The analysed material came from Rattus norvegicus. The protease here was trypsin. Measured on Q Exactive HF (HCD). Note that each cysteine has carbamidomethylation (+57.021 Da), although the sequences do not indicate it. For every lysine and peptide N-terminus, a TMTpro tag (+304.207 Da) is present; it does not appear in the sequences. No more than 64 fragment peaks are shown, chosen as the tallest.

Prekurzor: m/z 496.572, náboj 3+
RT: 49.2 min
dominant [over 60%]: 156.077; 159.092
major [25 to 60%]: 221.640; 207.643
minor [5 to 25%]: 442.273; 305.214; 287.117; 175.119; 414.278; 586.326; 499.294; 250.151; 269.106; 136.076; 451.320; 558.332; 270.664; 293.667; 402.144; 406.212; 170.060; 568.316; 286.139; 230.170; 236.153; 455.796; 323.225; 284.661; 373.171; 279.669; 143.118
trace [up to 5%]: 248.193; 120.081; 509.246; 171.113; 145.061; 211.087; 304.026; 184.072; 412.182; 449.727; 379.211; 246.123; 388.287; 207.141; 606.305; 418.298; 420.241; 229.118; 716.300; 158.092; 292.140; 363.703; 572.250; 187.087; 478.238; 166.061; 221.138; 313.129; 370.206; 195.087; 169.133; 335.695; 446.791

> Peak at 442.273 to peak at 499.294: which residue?
A difference of 57.021 is observed; it matches glycine (G), residue mass 57.021.

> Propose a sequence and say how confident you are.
{"HGSWGSGLDMH": "firm"}

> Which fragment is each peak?
ion	m/z
GL-CO internal	143.118
GS internal	145.061
y1+	156.077
Imm-W	159.092
GL internal	171.113
b1++	221.640
LD internal	229.118
b2++	250.151
y2-H2O+	269.106
b3-H2O++	284.661
GLD internal	286.139
y2+	287.117
b3++	293.667
tag ion	305.214
SGLD internal	373.171
y3+	402.144
b5-H2O++	406.212
a1+	414.278
b1+	442.273
b6-H2O++	449.727
b7-H2O++	478.238
b2+	499.294
a3+	558.332
b3-H2O+	568.316
y5+	572.250
b3+	586.326
y7+	716.300

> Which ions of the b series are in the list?
b1, b2 and b3.

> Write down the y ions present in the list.
y1, y2, y3, y5 and y7.